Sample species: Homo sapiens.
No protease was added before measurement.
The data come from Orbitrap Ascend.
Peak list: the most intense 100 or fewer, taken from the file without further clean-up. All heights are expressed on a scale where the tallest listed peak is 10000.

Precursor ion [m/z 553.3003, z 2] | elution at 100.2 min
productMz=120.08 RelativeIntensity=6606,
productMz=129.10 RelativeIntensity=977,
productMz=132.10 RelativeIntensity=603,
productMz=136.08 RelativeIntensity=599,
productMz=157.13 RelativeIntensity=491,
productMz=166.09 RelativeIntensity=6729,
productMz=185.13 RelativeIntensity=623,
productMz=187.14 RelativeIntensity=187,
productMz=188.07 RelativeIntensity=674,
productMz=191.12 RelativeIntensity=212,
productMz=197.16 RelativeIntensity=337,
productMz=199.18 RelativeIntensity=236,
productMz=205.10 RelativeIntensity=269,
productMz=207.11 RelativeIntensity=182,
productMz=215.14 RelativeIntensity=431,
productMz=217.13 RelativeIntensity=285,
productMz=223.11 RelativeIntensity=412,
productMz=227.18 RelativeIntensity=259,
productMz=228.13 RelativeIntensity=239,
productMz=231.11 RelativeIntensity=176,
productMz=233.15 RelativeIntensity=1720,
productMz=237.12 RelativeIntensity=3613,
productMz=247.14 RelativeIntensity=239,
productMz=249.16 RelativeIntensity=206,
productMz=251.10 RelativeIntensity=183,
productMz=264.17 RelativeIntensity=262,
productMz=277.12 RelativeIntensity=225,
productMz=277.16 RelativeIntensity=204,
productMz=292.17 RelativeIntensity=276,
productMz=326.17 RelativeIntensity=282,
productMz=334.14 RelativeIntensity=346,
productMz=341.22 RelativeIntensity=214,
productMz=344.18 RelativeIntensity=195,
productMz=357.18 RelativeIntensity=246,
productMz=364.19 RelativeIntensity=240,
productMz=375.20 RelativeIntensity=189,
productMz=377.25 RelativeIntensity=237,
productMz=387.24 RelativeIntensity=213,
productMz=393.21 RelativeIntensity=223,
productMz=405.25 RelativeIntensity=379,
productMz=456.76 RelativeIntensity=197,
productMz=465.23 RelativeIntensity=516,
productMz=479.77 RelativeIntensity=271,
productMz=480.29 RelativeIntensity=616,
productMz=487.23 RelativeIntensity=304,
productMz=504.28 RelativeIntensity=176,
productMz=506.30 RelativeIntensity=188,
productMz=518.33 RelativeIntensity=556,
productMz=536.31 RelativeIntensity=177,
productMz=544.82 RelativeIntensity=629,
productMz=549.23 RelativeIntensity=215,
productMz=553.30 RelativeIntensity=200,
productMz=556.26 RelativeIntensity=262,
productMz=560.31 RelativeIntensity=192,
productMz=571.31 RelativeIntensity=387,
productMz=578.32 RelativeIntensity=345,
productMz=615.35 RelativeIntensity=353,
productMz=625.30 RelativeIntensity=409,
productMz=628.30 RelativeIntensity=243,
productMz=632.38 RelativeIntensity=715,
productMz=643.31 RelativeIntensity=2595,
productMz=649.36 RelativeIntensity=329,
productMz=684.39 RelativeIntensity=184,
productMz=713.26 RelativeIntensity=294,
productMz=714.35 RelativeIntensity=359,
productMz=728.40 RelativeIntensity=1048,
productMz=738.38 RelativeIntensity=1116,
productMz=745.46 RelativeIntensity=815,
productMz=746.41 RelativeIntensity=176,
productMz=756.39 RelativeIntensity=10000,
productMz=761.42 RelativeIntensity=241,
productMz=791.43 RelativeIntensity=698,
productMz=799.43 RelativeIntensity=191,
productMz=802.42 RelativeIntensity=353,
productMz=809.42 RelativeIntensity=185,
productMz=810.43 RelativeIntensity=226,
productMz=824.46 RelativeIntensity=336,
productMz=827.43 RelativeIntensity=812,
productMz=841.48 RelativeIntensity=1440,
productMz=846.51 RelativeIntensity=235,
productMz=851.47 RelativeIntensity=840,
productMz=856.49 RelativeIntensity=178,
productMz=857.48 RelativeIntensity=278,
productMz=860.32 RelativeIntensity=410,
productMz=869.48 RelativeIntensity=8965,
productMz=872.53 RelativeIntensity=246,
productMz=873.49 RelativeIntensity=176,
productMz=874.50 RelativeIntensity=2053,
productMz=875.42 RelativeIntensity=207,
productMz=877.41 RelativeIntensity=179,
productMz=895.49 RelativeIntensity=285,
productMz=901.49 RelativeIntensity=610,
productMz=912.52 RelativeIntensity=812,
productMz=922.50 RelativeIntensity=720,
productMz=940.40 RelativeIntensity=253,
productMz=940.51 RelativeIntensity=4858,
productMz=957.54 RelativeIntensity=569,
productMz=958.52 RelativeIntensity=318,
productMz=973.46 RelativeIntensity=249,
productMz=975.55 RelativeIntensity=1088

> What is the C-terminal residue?
Phenylalanine, written F.

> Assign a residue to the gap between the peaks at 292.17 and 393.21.
The distance between the peaks is 101.04, which fits the residue mass of threonine (T), 101.05.

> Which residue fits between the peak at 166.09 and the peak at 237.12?
gap=71.03; residue=alanine (A); residue mass=71.04

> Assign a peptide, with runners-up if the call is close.
KYTSYILAF
Confidence in the match: 99%

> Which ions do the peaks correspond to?
120.08 F immonium, 136.08 Y immonium, 157.13 int. LA-CO, 166.09 y1+, 185.13 int. LA, 199.18 int. IL-CO, 223.11 int. SY-CO, 227.18 int. IL, 237.12 y2+, 249.16 int. YI-CO, 251.10 int. SY, 264.17 a2+, 277.16 int. YI, 292.17 b2+, 364.19 int. SYI, 375.20 b3-H2O+, 393.21 b3+, 465.23 int. TSYI, 553.30 precursor++, 625.30 b5-H2O+, 643.31 b5+, 728.40 a6+, 738.38 b6-H2O+, 756.39 b6+, 841.48 a7+, 851.47 b7-H2O+, 869.48 b7+, 912.52 a8+, 922.50 b8-H2O+, 940.51 b8+
Another precursor seems to contribute: KYLINLETL, 2+, precursor 553.83. Ions: 132.10 y1+, 233.15 y2+, 405.25 b3+, 518.33 b4+, 632.38 b5+, 745.46 b6+, 874.50 b7+, 975.55 b8+